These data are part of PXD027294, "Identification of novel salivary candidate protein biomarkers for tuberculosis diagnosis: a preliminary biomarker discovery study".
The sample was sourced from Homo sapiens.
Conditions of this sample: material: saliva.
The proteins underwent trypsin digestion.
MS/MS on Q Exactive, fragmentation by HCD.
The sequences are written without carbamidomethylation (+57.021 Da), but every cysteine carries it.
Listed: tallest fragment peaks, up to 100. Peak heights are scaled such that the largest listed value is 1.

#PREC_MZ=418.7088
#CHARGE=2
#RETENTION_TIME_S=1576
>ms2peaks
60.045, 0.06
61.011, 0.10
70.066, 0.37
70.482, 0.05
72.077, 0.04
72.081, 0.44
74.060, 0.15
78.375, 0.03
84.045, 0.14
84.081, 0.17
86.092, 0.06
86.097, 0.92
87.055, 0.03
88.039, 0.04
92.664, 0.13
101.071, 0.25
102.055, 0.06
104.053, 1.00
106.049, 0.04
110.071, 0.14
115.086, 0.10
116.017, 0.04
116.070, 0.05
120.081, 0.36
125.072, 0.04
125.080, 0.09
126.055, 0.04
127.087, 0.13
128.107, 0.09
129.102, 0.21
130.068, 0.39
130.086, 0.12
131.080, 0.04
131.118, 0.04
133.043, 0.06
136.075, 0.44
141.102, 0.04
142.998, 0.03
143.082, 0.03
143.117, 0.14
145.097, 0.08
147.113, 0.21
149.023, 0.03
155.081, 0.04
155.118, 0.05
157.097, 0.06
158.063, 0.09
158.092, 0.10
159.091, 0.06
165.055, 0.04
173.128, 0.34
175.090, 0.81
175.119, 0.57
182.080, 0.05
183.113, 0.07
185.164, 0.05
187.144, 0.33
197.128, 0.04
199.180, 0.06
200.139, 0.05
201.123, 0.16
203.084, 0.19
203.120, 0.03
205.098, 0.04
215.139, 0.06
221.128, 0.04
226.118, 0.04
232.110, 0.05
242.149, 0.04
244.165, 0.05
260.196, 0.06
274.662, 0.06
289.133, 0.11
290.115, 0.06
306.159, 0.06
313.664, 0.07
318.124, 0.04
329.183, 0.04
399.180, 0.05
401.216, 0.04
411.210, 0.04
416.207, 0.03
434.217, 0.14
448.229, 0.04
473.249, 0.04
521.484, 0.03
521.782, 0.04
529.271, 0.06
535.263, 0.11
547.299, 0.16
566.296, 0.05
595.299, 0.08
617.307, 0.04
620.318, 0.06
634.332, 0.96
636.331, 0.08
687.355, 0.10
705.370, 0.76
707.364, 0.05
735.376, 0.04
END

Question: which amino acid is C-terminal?
R = arginine.

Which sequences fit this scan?
MASLQMR 99%

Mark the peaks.
60.045 imm. S, 84.045 imm. Q-NH3, 86.097 imm. L/I, 101.071 imm. Q, 104.053 imm. M, 158.092 y1-NH3, 173.128 internal-SL-CO, 175.090 a2, 175.119 y1, 183.113 internal-SL-H2O, 201.123 internal-SL, 203.084 b2, 242.149 internal-LQ, 289.133 y2-NH3, 290.115 b3, 306.159 y2, 329.183 internal-SLQ, 416.207 y3-H2O, 434.217 y3, 547.299 y4, 617.307 y5-NH3, 634.332 y5, 687.355 y6-H2O, 705.370 y6

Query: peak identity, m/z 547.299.
That peak, m/z 547.299, is y4: the last 4 residues (LQMR), charge 1+.

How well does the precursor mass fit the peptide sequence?
The theoretical value, m/z 418.7095, yields a relative error of -1.7 ppm.